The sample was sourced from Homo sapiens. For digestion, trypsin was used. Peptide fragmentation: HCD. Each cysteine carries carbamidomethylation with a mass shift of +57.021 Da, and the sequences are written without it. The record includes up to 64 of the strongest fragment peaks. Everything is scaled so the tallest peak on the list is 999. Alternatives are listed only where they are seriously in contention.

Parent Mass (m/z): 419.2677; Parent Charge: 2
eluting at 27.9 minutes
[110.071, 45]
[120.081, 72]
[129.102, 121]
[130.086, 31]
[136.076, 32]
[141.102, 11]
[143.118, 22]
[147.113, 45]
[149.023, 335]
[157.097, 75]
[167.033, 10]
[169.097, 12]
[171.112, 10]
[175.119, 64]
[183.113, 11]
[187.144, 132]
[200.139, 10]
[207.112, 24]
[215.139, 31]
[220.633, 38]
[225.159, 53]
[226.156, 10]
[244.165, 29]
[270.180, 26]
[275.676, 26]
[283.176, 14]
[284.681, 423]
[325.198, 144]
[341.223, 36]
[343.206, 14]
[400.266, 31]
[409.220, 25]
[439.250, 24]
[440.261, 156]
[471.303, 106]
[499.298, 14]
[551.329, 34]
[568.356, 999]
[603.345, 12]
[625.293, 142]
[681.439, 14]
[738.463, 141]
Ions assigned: 147.113 y1+ +K; 244.165 y2+ +P; 400.266 y3+ +R; 471.303 y4+ +A; 568.356 y5+ +P; 284.681 y5++; 681.439 y6+ +L; 341.223 y6++; 738.463 y7+ +G; 157.097 b2+ +VG; 270.180 b3+ +L; 130.086 y1-NH3+; 226.156 y2-H2O+; 551.329 y5-NH3+; 129.102 a2+; 141.102 int(PA-CO); 143.118 int(GL-CO); 169.097 int(PA); 171.112 int(GL); 325.198 int(PAR)
Assignment: VGLPARPK
Confidence: firm
Modifications: none
Calculated monoisotopic mass: 836.5232 Da
Matched intensity: 64%
From protein: ZZ-type zinc finger-containing protein 3 (ZZZ3, Q8IYH5)
Residues: 598-605
Order taken from the database: none